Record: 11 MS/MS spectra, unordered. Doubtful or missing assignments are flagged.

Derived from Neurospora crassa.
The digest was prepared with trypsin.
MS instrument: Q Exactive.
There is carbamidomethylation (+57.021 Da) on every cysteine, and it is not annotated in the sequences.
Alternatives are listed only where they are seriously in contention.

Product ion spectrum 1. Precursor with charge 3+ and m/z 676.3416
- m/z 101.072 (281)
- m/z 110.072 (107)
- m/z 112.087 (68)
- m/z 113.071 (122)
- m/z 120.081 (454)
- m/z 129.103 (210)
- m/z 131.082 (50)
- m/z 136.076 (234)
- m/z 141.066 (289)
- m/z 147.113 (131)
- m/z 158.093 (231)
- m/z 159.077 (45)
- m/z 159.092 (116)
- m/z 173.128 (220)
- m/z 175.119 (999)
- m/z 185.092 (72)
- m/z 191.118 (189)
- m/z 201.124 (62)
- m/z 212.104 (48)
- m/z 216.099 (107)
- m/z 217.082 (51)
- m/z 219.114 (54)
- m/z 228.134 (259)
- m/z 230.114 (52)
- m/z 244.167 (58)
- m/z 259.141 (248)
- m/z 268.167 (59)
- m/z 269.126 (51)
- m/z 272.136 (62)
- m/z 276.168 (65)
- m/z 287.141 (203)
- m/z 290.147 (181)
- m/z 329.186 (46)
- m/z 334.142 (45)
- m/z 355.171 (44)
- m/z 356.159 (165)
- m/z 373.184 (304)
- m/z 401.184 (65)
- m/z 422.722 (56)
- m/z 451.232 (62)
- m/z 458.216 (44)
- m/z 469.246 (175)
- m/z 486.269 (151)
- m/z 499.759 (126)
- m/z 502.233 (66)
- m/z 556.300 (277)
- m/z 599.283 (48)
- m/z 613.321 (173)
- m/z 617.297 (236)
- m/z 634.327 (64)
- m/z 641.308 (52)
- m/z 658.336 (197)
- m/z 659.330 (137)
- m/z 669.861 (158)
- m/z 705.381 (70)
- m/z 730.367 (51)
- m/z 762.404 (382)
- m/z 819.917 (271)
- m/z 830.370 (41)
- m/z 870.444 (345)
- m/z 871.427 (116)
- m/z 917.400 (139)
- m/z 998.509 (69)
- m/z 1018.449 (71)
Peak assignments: 175.119 (y1), 762.404 (y13^2), 870.444 (y15^2), 141.066 (b2-H2O), 101.072 (imm(Q)), 556.300 (y9^2), 819.917 (y14^2), 228.134 (int LN), 259.141 (a3), 617.297 (y5), 158.093 (y1-NH3), 290.147 (y2), 613.321 (y10^2), 669.861 (y11^2), 705.381 (y12^2), 112.087 (imm(R-NH3)), 502.233 (y4-H2O), 401.184 (y3-H2O), 272.136 (y2-H2O), 230.114 (int TQ), 217.082 (int TD), 730.367 (y6), 269.126 (b3-H2O), 131.082 (a2), 599.283 (y5-H2O), 212.104 (int NP), 159.077 (b2)
Best candidate: GTQTDNALNPQRLPTEDR selected as M+1, confident, 99%
Molecular formula: C82H136N28O32

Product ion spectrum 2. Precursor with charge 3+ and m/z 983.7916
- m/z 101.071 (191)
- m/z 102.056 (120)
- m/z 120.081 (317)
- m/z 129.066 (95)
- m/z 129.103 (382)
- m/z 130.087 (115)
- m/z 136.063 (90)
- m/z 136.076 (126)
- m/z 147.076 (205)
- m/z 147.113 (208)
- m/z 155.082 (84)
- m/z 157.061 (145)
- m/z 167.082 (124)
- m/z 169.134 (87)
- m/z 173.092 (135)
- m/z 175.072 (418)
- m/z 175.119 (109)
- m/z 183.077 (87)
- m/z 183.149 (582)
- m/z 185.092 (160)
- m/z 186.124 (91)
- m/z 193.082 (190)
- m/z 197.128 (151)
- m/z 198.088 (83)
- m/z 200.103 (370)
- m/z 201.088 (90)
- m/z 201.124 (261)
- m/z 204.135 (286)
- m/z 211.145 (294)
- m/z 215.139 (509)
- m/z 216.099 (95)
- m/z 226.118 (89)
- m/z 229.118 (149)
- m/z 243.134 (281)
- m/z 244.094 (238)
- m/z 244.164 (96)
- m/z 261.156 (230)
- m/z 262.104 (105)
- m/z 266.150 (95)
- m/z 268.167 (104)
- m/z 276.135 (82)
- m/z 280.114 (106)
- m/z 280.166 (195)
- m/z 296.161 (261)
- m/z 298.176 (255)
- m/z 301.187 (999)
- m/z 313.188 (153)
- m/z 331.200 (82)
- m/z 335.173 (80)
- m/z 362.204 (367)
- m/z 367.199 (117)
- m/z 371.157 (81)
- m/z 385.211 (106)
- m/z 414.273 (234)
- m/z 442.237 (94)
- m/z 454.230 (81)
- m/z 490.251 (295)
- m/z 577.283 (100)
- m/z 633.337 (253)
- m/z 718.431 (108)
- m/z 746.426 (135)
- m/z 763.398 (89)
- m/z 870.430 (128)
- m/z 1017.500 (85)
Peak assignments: 129.103 (y1-H2O), 200.103 (b2), 120.081 (imm(F)), 296.161 (b3-NH3), 147.113 (y1), 101.071 (a1), 313.188 (b3), 136.076 (imm(Y)), 102.056 (imm(E)), 130.087 (y1-NH3), 244.164 (y2), 442.237 (b4), 183.077 (b2-NH3), 1017.500 (b10-H2O), 331.200 (y3)
Best candidate: QALEGHARGDDEDYDGLKEIFCPSPK selected as M+2, tentative, 60%; or anything else, tentative, 40%

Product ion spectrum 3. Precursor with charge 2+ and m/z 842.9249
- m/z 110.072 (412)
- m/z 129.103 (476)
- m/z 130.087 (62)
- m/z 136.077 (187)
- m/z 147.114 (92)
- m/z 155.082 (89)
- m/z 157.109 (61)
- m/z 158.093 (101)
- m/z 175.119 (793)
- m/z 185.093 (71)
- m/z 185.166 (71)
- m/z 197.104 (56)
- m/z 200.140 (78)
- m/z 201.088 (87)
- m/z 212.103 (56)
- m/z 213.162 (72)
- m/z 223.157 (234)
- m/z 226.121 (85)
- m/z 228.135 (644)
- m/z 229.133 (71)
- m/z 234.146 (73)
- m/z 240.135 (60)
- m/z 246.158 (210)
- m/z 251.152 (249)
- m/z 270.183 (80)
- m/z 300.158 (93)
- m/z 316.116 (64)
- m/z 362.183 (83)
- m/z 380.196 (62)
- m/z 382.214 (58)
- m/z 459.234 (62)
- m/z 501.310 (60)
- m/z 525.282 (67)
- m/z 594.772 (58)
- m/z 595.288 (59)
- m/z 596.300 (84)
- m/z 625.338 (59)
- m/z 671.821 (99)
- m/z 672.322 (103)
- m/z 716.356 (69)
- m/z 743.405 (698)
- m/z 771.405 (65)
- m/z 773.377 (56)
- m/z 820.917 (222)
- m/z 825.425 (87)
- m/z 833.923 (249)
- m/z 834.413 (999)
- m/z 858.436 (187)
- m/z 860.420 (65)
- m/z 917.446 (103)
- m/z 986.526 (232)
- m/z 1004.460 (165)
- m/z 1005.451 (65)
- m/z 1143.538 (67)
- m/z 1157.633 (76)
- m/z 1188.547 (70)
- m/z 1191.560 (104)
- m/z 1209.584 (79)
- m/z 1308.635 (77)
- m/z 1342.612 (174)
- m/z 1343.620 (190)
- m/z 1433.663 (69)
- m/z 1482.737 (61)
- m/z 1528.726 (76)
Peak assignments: 228.135 (b3), 129.103 (y1-H2O), 1343.620 (y15 iso1), 1342.612 (y15), 1004.460 (y11), 672.322 (y15^2 iso1), 917.446 (y10), 671.821 (y15^2), 147.114 (y1), 200.140 (a3), 234.146 (y2), 1188.547 (y13), 716.356 (y7), 860.420 (y9), 130.087 (y1-NH3), 594.772 (y13^2), 773.377 (y8)
Best candidate: GGIIPGPSSGSGPAANESK selected as M+2, confident, 99%
Molecular formula: C70H115N21O27

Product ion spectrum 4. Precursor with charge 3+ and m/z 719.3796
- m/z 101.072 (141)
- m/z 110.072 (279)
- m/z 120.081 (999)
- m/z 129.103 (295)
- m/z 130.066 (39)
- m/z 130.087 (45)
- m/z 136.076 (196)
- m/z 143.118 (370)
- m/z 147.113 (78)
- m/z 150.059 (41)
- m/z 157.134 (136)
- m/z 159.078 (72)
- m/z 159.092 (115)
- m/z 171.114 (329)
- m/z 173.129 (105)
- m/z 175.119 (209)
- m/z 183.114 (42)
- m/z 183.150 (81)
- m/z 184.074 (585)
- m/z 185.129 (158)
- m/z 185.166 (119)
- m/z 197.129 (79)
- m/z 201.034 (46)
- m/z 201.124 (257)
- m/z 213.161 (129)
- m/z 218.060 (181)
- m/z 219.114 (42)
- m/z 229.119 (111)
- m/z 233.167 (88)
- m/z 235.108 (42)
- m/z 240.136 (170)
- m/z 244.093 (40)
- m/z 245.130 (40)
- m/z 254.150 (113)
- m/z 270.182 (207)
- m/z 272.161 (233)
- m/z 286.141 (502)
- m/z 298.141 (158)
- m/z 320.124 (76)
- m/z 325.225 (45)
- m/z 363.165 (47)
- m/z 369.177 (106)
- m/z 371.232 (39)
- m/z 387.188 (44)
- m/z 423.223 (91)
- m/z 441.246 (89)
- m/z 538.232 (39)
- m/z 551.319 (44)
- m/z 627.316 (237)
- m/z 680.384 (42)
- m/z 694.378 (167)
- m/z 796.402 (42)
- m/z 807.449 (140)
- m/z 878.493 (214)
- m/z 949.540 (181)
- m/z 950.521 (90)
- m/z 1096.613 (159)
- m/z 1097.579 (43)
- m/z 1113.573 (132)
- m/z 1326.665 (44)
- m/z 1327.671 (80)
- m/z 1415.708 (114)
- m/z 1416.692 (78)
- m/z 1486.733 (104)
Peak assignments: 120.081 (imm(F)), 286.141 (b3), 143.118 (a2), 171.114 (b2), 129.103 (y1-H2O), 272.161 (int LSA), 878.493 (y7), 949.540 (y8), 694.378 (y5), 1096.613 (y9), 807.449 (y6), 1415.708 (y12), 254.150 (int LSA-H2O), 1486.733 (y13), 423.223 (y3), 147.113 (y1), 320.124 (int GDF), 130.087 (y1-NH3), 551.319 (y4), 387.188 (int ADLS), 244.093 (int AGD), 130.066 (y2-NH3^2)
Best candidate: VADLSALAGDFFAAIE[Methyl]KFEK, fairly confident, 90%
Molecular formula: C101H154N22O30; Precursor mass error: -1.5 ppm

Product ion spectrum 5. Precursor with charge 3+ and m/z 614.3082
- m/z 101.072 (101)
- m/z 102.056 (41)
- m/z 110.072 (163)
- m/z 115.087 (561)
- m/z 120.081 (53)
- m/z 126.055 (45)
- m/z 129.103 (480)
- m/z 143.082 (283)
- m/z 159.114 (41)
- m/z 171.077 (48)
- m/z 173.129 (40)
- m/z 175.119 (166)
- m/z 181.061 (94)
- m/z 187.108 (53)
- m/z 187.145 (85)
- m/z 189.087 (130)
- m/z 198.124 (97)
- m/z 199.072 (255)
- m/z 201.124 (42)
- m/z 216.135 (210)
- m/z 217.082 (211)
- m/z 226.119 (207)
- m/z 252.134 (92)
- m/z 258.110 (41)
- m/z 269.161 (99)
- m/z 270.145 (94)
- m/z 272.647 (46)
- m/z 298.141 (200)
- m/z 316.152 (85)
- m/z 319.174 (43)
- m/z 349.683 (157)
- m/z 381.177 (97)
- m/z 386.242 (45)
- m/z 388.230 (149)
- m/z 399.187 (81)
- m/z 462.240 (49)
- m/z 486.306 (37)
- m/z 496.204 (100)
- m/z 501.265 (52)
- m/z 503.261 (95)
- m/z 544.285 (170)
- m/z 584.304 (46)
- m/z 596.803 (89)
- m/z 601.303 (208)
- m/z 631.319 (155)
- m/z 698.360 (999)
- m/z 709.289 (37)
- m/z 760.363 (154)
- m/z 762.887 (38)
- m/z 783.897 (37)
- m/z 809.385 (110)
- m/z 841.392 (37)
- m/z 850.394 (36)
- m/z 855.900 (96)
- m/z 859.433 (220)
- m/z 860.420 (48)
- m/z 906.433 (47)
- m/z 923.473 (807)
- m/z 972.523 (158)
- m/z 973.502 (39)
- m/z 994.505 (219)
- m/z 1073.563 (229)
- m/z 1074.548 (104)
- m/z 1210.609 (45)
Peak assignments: 698.360 (y7), 923.473 (y9), 199.072 (b2-H2O), 994.505 (y10), 217.082 (b2), 216.135 (int SK), 601.303 (y6), 226.119 (int PQ), 298.141 (b3-H2O), 544.285 (y5), 175.119 (y1), 349.683 (y7^2), 189.087 (a2), 809.385 (y8-NH3), 101.072 (imm(Q)), 198.124 (int PQ-CO), 252.134 (int PGP), 596.803 (y12-NH3^2), 316.152 (b3), 399.187 (b4-H2O), 187.108 (int SV), 462.240 (y9^2), 272.647 (y5^2), 386.242 (int VSKA), 319.174 (y3), 201.124 (int VT), 102.056 (a1), 159.114 (int SV-CO), 173.129 (int VT-CO), 762.887 (y15^2)
Best candidate: ESVTDVSKAPQPGPQSGR selected as M+1, confident, 99%
Molecular formula: C76H126N24O29

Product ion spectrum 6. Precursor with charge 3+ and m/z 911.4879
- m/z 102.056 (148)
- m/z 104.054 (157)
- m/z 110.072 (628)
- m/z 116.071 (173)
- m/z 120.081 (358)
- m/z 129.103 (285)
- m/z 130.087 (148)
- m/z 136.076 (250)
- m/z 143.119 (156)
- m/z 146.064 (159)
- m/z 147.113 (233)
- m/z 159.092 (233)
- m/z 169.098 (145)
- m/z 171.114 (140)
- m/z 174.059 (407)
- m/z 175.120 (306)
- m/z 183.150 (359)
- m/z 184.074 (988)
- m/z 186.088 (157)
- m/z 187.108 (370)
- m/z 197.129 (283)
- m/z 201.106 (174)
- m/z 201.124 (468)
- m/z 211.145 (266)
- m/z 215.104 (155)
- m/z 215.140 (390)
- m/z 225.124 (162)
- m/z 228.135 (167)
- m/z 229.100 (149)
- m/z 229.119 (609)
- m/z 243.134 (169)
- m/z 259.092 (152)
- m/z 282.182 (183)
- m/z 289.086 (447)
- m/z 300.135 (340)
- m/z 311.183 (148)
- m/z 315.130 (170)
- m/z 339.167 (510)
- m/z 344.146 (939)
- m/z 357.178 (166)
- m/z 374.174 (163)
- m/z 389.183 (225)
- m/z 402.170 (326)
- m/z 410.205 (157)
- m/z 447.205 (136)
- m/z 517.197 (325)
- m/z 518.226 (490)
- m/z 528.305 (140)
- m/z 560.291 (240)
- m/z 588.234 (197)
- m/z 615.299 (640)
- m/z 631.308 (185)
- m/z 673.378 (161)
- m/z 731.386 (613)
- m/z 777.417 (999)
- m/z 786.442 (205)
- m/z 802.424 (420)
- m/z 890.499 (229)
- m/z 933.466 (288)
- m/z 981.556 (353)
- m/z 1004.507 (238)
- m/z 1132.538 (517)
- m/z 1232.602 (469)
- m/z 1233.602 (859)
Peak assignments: 110.072 (imm(H)), 339.167 (b3-H2O), 215.140 (a2), 120.081 (imm(F)), 981.556 (y18^2), 129.103 (y1-H2O), 147.113 (y1), 243.134 (b2), 357.178 (b3), 225.124 (b2-H2O), 410.205 (b4-H2O), 104.054 (imm(M)), 130.087 (y1-NH3), 102.056 (a1)
Best candidate: ELNAEN[Deamidated]VPGRPPILFSLDGLAHIMK, doubtful, 30%; or ELNAENVPGRPPILFSLDGLAHIMK selected as M+1, doubtful, 30%; or anything else, tentative, 40%
Deamidation and a 13C precursor both add about 1 Da.

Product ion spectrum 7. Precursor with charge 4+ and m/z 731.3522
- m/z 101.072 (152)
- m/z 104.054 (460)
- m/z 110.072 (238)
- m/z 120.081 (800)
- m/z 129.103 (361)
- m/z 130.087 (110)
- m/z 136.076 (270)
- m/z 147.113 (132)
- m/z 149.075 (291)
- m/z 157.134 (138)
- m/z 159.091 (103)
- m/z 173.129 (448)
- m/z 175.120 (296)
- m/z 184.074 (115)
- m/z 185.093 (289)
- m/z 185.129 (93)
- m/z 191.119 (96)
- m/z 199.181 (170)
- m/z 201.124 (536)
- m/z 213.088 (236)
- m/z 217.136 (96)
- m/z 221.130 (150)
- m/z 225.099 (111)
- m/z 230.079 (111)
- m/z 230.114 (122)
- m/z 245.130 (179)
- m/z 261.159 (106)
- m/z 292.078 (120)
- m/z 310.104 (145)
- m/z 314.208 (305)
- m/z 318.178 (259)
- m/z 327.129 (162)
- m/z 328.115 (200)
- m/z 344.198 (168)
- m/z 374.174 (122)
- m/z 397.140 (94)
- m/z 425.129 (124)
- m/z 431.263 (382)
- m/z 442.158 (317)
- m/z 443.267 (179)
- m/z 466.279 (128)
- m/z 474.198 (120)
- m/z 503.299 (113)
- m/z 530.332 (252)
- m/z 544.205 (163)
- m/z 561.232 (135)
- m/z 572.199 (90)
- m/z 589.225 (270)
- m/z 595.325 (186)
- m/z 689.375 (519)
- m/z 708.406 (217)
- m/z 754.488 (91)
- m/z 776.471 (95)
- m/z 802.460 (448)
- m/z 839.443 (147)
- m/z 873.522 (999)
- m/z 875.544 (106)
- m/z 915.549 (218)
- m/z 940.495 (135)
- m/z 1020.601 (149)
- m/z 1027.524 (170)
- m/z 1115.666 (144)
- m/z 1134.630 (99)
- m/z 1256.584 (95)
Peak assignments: 120.081 (imm(F)), 104.054 (imm(M)), 175.120 (y1), 136.076 (imm(Y)), 110.072 (imm(H)), 708.406 (y5), 595.325 (y4), 1027.524 (y8), 101.072 (imm(Q)), 839.443 (y6), 940.495 (y7), 466.279 (y3), 374.174 (int MIE), 292.078 (b2), 1256.584 (y10)
Best candidate: MCEFLSHLATQVTFNDSTMIEYKR selected as M+1, fairly confident, 85%; or anything else, doubtful, 15%
Molecular formula: C127H197N33O40S3

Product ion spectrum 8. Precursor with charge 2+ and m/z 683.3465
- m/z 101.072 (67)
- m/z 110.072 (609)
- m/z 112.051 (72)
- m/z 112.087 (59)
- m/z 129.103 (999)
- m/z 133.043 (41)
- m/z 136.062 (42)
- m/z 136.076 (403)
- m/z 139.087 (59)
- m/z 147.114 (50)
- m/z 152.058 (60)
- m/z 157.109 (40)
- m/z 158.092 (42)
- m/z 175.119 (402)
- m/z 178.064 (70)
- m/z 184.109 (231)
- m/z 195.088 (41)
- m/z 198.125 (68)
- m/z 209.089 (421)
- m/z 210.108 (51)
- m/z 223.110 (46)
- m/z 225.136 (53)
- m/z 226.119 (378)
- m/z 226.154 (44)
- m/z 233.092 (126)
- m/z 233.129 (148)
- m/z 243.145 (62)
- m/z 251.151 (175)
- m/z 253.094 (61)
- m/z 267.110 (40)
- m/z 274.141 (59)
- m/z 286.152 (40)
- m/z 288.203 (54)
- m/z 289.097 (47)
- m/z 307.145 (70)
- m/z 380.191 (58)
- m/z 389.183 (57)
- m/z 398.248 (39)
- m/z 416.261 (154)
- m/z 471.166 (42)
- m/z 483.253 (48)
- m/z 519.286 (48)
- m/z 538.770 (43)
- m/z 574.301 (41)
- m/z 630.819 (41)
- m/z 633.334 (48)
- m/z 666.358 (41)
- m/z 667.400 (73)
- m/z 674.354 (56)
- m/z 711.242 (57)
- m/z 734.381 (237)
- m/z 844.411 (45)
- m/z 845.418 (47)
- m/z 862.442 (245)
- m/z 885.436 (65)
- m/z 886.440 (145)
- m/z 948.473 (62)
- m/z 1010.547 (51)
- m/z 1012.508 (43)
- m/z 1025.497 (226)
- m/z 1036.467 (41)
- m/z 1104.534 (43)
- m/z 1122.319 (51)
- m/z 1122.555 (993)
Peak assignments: 1122.555 (y10), 136.076 (imm(Y)), 175.119 (y1), 226.119 (b2-NH3), 862.442 (y8), 734.381 (y7), 1025.497 (y9), 101.072 (imm(Q)), 243.145 (b2), 112.087 (imm(R-NH3)), 389.183 (int PYQ), 225.136 (b2-H2O), 519.286 (y5), 633.334 (y6), 845.418 (y8-NH3), 1104.534 (y10-H2O), 158.092 (y1-NH3), 157.109 (y1-H2O)
Best candidate: NKPYQTNSLGSR selected as M+1, confident, 98%
Molecular formula: C57H93N19O20

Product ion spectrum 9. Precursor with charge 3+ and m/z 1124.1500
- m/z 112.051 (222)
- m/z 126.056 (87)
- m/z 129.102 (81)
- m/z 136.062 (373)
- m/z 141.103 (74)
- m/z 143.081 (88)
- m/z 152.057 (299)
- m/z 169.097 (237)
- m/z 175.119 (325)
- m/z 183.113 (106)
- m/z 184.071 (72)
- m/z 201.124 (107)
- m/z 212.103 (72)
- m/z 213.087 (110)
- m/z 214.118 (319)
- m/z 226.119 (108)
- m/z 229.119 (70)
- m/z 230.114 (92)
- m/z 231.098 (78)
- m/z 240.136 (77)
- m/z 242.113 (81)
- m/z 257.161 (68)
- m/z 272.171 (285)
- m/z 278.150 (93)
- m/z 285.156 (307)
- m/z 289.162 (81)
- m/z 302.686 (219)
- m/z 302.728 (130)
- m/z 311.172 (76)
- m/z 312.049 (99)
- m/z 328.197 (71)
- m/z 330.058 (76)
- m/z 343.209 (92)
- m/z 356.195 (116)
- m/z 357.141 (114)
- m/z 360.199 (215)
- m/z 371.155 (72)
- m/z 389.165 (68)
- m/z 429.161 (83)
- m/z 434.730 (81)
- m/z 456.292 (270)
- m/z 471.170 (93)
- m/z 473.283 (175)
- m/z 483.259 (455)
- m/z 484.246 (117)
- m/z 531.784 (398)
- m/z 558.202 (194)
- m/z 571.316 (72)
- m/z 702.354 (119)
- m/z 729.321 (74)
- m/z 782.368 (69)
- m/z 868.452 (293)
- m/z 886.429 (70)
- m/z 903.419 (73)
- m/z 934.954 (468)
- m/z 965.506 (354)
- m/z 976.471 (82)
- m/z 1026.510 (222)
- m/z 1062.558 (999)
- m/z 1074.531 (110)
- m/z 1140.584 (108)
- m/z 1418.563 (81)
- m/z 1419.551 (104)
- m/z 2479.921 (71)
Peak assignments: 1062.558 (y10), 483.259 (y9^2), 531.784 (y10^2), 965.506 (y9), 175.119 (y1), 214.118 (b3), 285.156 (b4), 868.452 (y8), 272.171 (y2), 456.292 (y4), 169.097 (int PA), 356.195 (b5), 213.087 (int PD), 201.124 (int DL-CO), 230.114 (int TQ), 343.209 (y3), 143.081 (b2), 434.730 (y8^2), 729.321 (y14^2), 141.103 (int PA-CO), 212.103 (int NP), 571.316 (y5), 328.197 (a5), 229.119 (int DL), 257.161 (a4)
Best candidate: AAAAATQMS[Phospho]SKPDNSTATQS[Phospho]GGNPPPAEDLAPR selected as M+1, doubtful, 10%; or AAAAAT[Phospho]QMSSKPDNSTATQS[Phospho]GGNPPPAEDLAPR selected as M+1, doubtful, 10%; or AAAAAT[Phospho]QMSSKPDN[Deamidated]STATQS[Phospho]GGNPPPAEDLAPR, doubtful, 10%; or AAAAATQMSS[Phospho]KPDNSTATQS[Phospho]GGNPPPAEDLAPR selected as M+1, doubtful, 10%; or anything else, tentative, 60%

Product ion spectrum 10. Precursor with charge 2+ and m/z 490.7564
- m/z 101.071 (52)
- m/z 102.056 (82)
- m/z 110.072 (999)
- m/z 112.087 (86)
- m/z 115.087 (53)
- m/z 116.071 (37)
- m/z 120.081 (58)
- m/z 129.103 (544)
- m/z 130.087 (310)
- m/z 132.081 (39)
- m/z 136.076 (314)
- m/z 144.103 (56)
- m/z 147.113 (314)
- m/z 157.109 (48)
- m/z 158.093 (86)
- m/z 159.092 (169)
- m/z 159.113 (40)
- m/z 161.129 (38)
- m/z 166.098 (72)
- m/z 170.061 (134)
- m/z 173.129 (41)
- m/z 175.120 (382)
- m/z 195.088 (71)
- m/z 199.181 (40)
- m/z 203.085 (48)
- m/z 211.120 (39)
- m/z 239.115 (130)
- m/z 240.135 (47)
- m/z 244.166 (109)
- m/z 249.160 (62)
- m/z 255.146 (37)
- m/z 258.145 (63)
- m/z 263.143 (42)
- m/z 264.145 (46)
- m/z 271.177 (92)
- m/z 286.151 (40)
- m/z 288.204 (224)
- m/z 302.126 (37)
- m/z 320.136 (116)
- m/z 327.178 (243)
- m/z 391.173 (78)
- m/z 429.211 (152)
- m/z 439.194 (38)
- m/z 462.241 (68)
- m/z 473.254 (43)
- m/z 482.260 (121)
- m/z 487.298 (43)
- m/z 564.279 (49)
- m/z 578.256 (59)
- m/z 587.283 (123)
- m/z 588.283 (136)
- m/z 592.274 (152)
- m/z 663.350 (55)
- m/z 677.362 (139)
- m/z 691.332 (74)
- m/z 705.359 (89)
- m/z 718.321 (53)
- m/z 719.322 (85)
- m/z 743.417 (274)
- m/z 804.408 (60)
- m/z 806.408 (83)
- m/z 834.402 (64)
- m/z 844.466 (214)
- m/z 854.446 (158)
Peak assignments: 129.103 (y1-H2O), 147.113 (y1), 136.076 (imm(Y)), 130.087 (y1-NH3), 592.274 (b4), 429.211 (b3), 677.362 (a5), 705.359 (b5), 112.087 (imm(R-NH3)), 806.408 (a6), 102.056 (imm(E)), 834.402 (b6), 258.145 (y2-H2O), 564.279 (a4), 286.151 (b2)
Best candidate: REE[Methyl]YLEK, fairly confident, 85%; or RE[Methyl]EYLEK, doubtful, 5%
These differ only in where the modification sits.
Molecular formula: C43H69N11O15; Precursor mass error: +0.8 ppm

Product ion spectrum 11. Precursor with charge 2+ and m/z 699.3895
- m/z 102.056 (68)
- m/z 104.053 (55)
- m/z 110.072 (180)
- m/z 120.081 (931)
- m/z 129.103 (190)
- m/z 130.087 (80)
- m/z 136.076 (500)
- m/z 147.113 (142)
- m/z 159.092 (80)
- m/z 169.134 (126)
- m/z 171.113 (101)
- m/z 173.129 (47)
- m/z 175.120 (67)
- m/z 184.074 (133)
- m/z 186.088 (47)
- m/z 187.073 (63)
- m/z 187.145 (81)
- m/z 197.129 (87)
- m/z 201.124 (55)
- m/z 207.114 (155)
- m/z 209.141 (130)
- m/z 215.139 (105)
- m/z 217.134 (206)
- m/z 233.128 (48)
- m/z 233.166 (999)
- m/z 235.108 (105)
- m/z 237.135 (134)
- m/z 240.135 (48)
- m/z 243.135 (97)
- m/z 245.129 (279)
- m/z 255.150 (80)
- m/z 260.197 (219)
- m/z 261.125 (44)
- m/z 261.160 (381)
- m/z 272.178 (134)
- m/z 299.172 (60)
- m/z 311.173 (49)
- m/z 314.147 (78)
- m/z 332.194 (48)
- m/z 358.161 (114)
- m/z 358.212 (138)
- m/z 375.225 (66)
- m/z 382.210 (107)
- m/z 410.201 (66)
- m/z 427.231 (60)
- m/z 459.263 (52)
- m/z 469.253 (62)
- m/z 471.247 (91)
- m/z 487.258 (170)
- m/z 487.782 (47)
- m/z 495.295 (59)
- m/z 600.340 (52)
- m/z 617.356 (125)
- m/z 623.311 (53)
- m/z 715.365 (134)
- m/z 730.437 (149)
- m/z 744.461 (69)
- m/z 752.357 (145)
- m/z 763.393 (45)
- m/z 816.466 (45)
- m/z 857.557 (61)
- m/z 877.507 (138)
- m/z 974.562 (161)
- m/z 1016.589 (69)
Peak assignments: nothing assigned
Best candidate: not identified